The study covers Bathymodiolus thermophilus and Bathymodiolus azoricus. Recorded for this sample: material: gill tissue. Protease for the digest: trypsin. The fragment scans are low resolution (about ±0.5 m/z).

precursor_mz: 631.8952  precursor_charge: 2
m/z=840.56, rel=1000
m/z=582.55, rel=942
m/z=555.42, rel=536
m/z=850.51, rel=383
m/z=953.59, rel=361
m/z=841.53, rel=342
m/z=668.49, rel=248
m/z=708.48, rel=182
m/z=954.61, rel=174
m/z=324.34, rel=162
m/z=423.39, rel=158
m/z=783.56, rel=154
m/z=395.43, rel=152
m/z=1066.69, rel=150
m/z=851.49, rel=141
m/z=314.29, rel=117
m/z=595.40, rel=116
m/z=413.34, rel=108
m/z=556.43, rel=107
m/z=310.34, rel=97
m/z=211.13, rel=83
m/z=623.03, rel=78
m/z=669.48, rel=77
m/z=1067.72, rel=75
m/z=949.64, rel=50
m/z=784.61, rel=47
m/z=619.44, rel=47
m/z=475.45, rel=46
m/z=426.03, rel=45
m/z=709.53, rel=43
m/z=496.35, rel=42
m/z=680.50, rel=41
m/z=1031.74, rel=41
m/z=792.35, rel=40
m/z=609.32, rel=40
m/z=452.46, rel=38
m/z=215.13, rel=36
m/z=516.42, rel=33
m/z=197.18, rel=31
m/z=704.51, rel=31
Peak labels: [(555.42, "y5"), (668.49, "y6"), (783.56, "y7"), (840.56, "y8"), (953.59, "y9"), (1066.69, "y10"), (582.55, "y11++"), (197.18, "b2"), (310.34, "b3"), (423.39, "b4"), (595.40, "b6"), (708.48, "b7"), (1031.74, "b10"), (215.13, "y2-NH3"), (395.43, "a4"), (452.46, "a5"), (680.50, "a7"), (623.03, "p-H2O++"), (556.43, "y5 13C"), (669.48, "y6 13C"), (709.53, "b7 13C"), (784.61, "y7 13C"), (841.53, "y8 13C"), (954.61, "y9 13C"), (1067.72, "y10 13C")]
Putative peptide: VPLLGDIPILGR
Certainty: almost certain
Modifications: none; Molecular formula: C59H103N15O15; Precursor mass error: +0.0 ppm; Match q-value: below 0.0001; Stretches of unproven order: P8-L10, G11-R12